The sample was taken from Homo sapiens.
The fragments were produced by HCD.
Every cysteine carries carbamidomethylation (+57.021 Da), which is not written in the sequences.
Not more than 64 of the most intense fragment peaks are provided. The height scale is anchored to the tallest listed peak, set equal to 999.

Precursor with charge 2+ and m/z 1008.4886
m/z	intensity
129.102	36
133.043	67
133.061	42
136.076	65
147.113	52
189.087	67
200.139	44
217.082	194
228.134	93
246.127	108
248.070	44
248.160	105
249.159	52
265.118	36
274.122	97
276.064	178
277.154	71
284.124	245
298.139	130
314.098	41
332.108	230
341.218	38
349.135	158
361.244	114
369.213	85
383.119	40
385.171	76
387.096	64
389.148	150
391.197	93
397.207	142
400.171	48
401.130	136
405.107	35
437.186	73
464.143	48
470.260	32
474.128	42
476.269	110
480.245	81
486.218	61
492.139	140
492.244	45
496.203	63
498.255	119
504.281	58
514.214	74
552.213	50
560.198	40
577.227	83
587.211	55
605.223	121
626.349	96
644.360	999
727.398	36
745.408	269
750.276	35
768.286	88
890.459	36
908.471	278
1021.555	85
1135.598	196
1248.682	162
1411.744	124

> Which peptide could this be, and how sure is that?
SEDCLYLNIYTPADLTK, firm

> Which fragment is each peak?
* 644.360 = y6
* 908.471 = y8
* 745.408 = y7
* 284.124 = internal PAD
* 332.108 = b3
* 1135.598 = y10
* 217.082 = b2
* 276.064 = internal DC
* 1248.682 = y11
* 389.148 = internal DCL
* 397.207 = internal PADL
* 492.139 = b4
* 1411.744 = y12
* 605.223 = b5
* 498.255 = internal PADLT
* 361.244 = y3
* 476.269 = y4
* 246.127 = internal CL-CO
* 248.160 = y2
* 274.122 = internal CL
* 626.349 = y6-H2O
* 391.197 = internal YLN
* 228.134 = internal LN
* 768.286 = b6
* 1021.555 = y9
* 577.227 = a5
* 385.171 = internal TPAD
* 437.186 = internal CLY
* 277.154 = internal LY
* 189.087 = a2
* 133.043 = immonium C(cam)
* 136.076 = immonium Y
* 387.096 = internal EDC-H2O
* 504.281 = internal LYLN
* 587.211 = b5-H2O
* 147.113 = y1
* 249.159 = internal LY-CO
* 552.213 = internal DCLY
* 464.143 = a4
* 492.244 = internal NIYT
* 200.139 = internal LN-CO
* 248.070 = internal DC-CO
* 474.128 = b4-H2O
* 314.098 = b3-H2O
* 341.218 = internal LNI
* 129.102 = y1-H2O
* 890.459 = y8-H2O
* 727.398 = y7-H2O
* 265.118 = internal YT
* 750.276 = b6-H2O
* 405.107 = internal EDC